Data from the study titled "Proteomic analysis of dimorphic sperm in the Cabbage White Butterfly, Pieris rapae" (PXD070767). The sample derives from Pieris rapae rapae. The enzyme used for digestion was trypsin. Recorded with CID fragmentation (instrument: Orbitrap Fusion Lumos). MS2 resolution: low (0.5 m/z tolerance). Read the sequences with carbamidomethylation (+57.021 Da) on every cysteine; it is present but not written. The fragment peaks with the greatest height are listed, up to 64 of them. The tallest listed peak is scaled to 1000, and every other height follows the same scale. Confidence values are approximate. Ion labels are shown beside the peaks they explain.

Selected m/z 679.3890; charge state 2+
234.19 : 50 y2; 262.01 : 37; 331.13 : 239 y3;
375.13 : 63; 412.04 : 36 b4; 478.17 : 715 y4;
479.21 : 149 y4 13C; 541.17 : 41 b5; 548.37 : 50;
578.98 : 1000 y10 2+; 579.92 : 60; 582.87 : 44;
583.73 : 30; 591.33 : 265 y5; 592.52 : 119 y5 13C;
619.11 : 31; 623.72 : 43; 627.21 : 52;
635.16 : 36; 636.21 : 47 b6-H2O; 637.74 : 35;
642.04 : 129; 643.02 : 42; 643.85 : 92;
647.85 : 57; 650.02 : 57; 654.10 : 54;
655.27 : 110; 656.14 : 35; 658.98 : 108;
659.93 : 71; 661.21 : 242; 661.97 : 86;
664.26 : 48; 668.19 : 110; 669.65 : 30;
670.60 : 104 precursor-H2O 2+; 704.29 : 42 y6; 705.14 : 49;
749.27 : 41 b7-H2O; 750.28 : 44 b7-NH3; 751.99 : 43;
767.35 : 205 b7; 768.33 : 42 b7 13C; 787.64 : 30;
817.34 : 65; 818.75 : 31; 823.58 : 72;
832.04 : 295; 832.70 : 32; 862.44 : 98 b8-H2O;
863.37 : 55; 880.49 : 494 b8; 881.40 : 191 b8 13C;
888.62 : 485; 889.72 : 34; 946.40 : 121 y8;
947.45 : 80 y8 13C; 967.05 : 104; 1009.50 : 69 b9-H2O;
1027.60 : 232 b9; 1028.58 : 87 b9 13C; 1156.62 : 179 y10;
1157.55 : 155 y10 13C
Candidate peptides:
1. SNPIELLIFPSK - very high
Modified residues: none
Calculated mass: 1356.7653 Da
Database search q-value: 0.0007
Protein: Uncharacterized protein (PIBRA_LOCUS139, A0A9P0WSL9)
Observed mass: 1356.763 Da